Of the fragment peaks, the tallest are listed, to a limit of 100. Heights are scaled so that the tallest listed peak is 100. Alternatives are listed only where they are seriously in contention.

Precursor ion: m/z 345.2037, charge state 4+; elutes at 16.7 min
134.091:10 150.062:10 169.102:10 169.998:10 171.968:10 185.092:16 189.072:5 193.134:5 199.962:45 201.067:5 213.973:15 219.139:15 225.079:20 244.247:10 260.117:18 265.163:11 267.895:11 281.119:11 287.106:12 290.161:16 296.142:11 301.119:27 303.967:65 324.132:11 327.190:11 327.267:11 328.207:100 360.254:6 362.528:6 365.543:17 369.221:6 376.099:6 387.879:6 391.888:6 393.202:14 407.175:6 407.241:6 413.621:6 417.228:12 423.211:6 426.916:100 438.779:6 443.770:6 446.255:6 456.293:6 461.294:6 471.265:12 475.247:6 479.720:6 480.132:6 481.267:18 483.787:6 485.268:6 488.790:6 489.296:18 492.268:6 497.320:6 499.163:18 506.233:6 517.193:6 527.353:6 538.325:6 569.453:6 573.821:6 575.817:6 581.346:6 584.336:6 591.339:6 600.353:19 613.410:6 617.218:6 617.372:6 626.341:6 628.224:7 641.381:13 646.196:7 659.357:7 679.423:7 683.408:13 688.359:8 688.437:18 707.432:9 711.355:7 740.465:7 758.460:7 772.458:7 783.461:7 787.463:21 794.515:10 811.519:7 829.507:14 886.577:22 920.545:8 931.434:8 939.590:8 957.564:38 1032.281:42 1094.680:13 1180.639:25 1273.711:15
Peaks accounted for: 617.372 [y6], 688.437 [y7 +A], 787.463 [y8 +V], 886.577 [y9 +V], 443.770 [y9++], 957.564 [y10 +A], 1094.680 [y11 +H], 365.543 [y11+++], 426.916 [y13+++ +PS], 492.268 [b5], 591.339 [b6 +V], 600.353 [y6-NH3], 939.590 [y10-H2O], 296.142 [internal SHA], 407.241 [internal HAVV]
Peptide: VPSHAVVARTVGGK
Certainty: good
Precursor mass error: -2.3 ppm
Intensity explained: 23%
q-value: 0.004
Source protein: Serotransferrin (TF, Q29443)
Residues: 269-282
Observed mass: 1376.786 Da
Order not shown by the fragments: P2-S3, R9-K14

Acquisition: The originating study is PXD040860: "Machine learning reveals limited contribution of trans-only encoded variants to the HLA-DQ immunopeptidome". The sample under study is from Homo sapiens. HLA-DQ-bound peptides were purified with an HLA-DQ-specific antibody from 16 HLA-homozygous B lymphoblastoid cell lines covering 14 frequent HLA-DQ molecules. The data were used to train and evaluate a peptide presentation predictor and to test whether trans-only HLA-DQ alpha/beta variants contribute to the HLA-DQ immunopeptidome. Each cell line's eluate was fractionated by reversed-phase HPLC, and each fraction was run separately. Sample details: run type: fraction series; strain: IHW09043; material: HLA-homozygous B lymphoblastoid cells; medium: RPMI with 15% fetal bovine serum and sodium pyruvate; extract: HLA-DQ-bound peptides (SPVL3 antibody affinity eluate); fraction: RP-HPLC fraction 16. No protease was used to prepare these peptides. MS used: TripleTOF 5600.